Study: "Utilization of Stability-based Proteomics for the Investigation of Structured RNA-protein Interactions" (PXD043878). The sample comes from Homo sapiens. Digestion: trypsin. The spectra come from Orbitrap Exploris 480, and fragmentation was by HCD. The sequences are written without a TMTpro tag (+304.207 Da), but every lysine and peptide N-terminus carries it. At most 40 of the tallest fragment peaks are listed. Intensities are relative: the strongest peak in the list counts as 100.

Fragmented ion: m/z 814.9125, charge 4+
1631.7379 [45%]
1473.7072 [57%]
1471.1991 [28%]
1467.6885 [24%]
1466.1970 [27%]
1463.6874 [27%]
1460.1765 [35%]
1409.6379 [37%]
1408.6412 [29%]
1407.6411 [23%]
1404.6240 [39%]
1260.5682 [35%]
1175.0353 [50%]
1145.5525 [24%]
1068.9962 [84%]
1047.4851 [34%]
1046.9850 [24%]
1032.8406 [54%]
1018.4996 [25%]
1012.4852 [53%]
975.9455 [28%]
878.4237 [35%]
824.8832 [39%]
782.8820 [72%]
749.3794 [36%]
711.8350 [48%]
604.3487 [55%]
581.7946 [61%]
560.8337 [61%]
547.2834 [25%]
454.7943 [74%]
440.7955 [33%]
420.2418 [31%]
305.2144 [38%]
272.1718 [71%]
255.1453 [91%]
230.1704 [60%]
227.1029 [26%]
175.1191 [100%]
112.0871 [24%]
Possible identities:
* KGNPDSVSNTPEMEQRETTSSTPR [99%]
Modifications: only the fixed ones
Precursor mass error: -2.4 ppm
Intensity explained: 60%
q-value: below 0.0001
Order taken from the database: G2-N3, P4-D5, S8-T10, P11-E12, M13-E14, Q15-R16, S20-T22
Fragment matches: 175.1191 y1 | 272.1718 y2 | 547.2834 y5 | 749.3794 y7 | 878.4237 y8 | 581.7946 y10^2 | 711.8350 y12^2 | 824.8832 y14^2 | 975.9455 y17^2 | 1068.9962 y19^2 | 1175.0353 y21^2 | 1260.5682 y23^2 | 454.7943 b3^2 | 560.8337 b5^2 | 604.3487 b6^2 | 255.1453 y2-17 | 1145.5525 y10-17 | 1631.7379 y14-17 | 227.1029 internal PE | 112.0871 imm(R-17) | 305.2144 intact tag